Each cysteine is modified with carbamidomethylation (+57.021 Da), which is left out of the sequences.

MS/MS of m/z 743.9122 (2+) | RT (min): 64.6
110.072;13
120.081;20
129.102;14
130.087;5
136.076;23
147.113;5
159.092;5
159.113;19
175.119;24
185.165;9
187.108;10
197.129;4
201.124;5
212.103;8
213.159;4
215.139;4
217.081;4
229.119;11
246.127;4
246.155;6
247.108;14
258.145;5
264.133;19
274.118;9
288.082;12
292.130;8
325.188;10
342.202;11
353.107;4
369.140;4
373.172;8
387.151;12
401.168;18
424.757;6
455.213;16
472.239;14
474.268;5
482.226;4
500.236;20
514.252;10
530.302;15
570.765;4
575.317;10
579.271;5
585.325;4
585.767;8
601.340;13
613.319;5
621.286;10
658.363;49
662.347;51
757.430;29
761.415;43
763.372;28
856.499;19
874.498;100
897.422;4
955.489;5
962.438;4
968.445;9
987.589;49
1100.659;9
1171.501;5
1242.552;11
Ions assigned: 175.119 y1 +R; 575.317 y5; 662.347 y6 +S; 761.415 y7 +V; 874.498 y8 +L; 987.589 y9 +I; 1100.659 y10 +L; 387.151 b4; 500.236 b5 +L; 613.319 b6 +I; 369.140 b4-18; 482.226 b5-18; 129.102 a2; 472.239 a5; 585.325 a6; 159.113 VS-28 internal; 185.165 LV-28 internal; 187.108 VS internal; 201.124 DL-28 internal; 213.159 LV internal; 229.119 DL internal; 258.145 SVA internal; 288.082 GDD internal; 342.202 DLI internal; 401.168 GDDL internal
Possible peptides:
  VGDDLILVSVATER (0.99)
Molecular formula: C64H111N17O23
Theoretical neutral mass: 1485.8039 Da
Matched intensity: 52%
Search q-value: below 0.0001
Probably co-isolated: QYPVVDHAYDAIVVGAGGAGLR (3+, m/z 743.39): 292.130 b2; 530.302 y6; 601.340 y7; 658.363 y8; 757.430 y9; 856.499 y10

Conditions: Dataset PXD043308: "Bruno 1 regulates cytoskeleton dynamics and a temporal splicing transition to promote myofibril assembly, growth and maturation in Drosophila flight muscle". Sample source (organism): Drosophila melanogaster. Dissected flight muscle (30 flies per sample) processed with iST kit (trypsin); peptides separated on 25 cm C18 nanoLC column, 100 min gradient; Q Exactive HF, data-dependent top-10 acquisition, label-free. Recorded for this sample: material: flight muscle. Digest: trypsin. Which instrument and fragmentation? Q Exactive HF and HCD.